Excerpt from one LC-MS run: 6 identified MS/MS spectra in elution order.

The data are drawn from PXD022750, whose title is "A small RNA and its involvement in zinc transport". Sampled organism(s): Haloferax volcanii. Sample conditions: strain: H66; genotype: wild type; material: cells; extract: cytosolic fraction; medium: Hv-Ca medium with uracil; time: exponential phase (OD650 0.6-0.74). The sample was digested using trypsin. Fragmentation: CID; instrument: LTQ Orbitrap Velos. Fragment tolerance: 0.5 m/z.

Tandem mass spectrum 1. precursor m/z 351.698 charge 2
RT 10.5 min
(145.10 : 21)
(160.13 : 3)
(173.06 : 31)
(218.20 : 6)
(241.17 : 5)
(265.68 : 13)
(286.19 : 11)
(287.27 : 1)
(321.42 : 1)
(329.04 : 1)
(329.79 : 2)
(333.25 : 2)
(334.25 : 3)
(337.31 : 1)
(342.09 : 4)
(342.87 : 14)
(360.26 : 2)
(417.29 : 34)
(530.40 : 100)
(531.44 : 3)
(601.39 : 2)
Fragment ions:
145.10: a2
173.06: b2
265.68: y5^2
286.19: b3
342.87: p-H2O^2
360.26: y3
417.29: y4
530.40: y5
531.44: y5 13C
Call: TALGNAR
Assignment confidence: 99%
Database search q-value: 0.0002 | Precursor neutral mass: 701.381 Da

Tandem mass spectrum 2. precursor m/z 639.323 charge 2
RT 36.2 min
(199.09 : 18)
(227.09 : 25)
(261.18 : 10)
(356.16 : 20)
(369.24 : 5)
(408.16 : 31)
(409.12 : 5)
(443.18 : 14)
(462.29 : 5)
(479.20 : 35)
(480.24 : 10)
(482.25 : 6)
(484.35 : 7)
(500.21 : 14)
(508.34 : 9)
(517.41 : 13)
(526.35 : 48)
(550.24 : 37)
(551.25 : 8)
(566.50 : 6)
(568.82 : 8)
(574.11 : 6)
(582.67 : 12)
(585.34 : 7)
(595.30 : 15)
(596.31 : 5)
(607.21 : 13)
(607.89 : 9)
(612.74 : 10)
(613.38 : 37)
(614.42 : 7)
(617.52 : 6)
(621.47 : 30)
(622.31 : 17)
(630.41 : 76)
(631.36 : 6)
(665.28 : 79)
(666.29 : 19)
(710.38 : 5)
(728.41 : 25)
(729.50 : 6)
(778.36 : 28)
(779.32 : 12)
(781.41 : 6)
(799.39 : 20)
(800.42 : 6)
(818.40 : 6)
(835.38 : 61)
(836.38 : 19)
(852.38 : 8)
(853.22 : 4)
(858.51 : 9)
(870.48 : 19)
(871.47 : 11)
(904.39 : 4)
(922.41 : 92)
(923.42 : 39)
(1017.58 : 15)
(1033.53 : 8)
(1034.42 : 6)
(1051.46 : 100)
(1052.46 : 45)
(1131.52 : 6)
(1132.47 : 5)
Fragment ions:
199.09: a2
227.09: b2
261.18: y2
356.16: b3
408.16: y3
409.12: y3 13C
443.18: b4
479.20: y4
480.24: y4 13C
482.25: b5-H2O
500.21: b5
517.41: y10-H2O^2
526.35: y10^2
550.24: y5
551.25: y5 13C
582.67: y11^2
585.34: a6
595.30: b6-H2O
613.38: b6
614.42: b6 13C
630.41: p-H2O^2
665.28: y6
666.29: y6 13C
710.38: b7-H2O
728.41: b7
729.50: b7 13C
778.36: y7
779.32: y7 13C
781.41: b8-H2O
799.39: b8
800.42: b8 13C
818.40: y8-NH3
835.38: y8
836.38: y8 13C
852.38: b9-H2O
853.22: b9-H2O 13C
870.48: b9
871.47: b9 13C
904.39: y9-H2O
922.41: y9
923.42: y9 13C
1017.58: b10
1033.53: y10-H2O
1051.46: y10
1052.46: y10 13C
1131.52: b11
1132.47: b11 13C
Call: LLESGLDAAM[+15.9949]NK
Assignment confidence: 99%
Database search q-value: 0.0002 | Precursor neutral mass: 1276.631 Da

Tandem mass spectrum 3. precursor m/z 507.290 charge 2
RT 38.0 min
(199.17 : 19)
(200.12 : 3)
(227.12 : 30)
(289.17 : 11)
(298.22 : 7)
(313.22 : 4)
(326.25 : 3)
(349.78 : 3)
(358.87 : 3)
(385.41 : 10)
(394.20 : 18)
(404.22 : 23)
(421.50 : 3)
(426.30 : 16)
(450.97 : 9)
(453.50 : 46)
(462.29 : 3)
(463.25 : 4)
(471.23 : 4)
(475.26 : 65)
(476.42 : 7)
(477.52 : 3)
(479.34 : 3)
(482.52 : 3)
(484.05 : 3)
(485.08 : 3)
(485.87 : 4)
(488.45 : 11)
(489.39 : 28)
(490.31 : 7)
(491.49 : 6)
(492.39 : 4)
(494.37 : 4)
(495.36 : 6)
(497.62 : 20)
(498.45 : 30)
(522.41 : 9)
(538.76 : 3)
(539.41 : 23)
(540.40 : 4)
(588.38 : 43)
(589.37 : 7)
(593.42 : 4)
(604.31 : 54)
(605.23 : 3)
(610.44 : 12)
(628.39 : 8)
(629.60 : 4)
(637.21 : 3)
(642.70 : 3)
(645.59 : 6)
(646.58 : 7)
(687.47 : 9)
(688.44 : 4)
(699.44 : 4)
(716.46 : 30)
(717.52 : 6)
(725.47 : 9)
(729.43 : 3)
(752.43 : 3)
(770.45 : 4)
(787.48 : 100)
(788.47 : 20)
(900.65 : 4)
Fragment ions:
199.17: a2
227.12: b2
289.17: y3
298.22: b3
385.41: y8-H2O^2
394.20: y8^2
404.22: y4
426.30: b4
450.97: y9^2
475.26: y5
476.42: y5 13C
498.45: p-H2O^2
522.41: b5-NH3
539.41: b5
540.40: b5 13C
588.38: y6
589.37: y6 13C
593.42: b6-NH3
610.44: b6
699.44: y7-NH3
716.46: y7
717.52: y7 13C
725.47: b7
770.45: y8-NH3
787.48: y8
788.47: y8 13C
Call: LLAQLADGGR
Assignment confidence: 99%
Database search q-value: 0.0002 | Precursor neutral mass: 1012.565 Da

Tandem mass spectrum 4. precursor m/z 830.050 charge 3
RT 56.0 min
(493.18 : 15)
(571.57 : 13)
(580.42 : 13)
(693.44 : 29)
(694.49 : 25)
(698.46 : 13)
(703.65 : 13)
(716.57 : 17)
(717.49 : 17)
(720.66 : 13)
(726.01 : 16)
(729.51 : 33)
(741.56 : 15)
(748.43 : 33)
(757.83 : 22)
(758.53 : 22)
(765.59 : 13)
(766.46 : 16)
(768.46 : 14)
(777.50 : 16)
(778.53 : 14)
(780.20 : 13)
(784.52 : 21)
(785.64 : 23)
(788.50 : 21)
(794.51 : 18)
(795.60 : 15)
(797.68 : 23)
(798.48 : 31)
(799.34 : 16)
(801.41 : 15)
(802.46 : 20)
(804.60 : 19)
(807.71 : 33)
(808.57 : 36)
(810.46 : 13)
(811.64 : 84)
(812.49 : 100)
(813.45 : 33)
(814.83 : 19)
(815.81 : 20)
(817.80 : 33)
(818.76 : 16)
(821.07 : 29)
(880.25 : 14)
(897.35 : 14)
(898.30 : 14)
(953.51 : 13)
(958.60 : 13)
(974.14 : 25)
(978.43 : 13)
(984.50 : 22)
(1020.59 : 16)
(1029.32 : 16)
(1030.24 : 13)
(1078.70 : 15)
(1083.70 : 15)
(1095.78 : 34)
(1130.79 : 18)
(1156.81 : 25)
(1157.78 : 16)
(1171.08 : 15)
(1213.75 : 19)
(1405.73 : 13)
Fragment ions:
693.44: y5
703.65: b14^2
798.48: b9
799.34: b9 13C
974.14: y16^2
984.50: y7
1029.32: b19^2
1083.70: y8
1095.78: y19^2
1405.73: b14
Call: NALSGVGAQYESEVVYQNM[+15.9949]QER
Assignment confidence: 90%
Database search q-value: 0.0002 | Precursor neutral mass: 2487.128 Da

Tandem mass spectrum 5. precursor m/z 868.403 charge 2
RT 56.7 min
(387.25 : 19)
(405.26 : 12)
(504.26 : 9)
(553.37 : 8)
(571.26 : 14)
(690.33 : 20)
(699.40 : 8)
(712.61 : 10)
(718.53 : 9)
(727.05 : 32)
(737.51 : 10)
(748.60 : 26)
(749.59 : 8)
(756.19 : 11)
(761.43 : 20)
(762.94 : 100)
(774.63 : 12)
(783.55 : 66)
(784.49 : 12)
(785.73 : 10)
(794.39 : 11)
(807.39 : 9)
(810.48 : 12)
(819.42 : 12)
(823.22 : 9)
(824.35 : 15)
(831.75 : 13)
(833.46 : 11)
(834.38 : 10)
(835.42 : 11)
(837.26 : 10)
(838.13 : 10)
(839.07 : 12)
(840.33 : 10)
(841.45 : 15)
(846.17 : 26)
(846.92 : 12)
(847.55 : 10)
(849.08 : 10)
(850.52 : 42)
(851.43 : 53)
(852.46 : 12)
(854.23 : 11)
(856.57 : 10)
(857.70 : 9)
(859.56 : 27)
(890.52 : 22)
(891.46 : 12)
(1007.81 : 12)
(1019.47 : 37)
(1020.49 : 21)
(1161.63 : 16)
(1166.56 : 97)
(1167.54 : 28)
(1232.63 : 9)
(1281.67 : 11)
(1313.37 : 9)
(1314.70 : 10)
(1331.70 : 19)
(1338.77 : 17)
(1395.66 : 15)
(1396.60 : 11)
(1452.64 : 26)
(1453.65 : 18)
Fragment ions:
387.25: y3-H2O
405.26: y3
504.26: y4
690.33: y6
699.40: b8-H2O
727.05: y14^2
761.43: y7
783.55: y15^2
859.56: p-H2O^2
890.52: y8
891.46: y8 13C
1019.47: y9
1020.49: y9 13C
1161.63: b12
1166.56: y10
1167.54: y10 13C
1232.63: b13
1281.67: y11
1331.70: b14
1338.77: y12
1395.66: y13
1396.60: y13 13C
1452.64: y14
1453.65: y14 13C
Call: GLLGGGDFEEADAVEEK
Assignment confidence: 99%
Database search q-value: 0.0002 | Precursor neutral mass: 1734.791 Da

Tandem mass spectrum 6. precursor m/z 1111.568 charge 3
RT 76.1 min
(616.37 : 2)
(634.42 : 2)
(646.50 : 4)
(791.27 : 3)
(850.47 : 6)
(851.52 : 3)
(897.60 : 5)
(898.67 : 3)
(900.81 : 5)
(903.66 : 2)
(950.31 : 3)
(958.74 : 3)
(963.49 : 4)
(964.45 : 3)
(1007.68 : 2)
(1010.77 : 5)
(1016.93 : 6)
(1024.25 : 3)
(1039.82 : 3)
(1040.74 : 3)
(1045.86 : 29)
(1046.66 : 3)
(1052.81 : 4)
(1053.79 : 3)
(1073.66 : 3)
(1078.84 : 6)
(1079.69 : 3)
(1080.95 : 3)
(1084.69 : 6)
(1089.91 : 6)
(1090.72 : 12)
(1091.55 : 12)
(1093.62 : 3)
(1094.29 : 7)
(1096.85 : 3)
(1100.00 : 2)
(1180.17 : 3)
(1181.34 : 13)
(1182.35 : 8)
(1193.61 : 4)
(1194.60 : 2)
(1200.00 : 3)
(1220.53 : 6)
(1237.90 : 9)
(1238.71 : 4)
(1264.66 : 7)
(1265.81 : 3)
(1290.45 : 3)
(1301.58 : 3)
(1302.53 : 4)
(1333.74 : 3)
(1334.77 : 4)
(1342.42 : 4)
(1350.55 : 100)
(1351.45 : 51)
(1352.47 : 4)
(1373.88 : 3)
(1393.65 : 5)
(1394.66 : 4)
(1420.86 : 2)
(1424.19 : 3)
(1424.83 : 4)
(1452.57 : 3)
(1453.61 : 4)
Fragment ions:
634.42: b7
897.60: y9
898.67: y9 13C
1045.86: y32^3
1181.34: y24^2
1237.90: y25^2
1350.55: y27^2
Call: VVSGSGM[+15.9949]PQISAVAEVADVAADHDIPVIADGGIR
Assignment confidence: 90%
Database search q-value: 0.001 | Precursor neutral mass: 3331.682 Da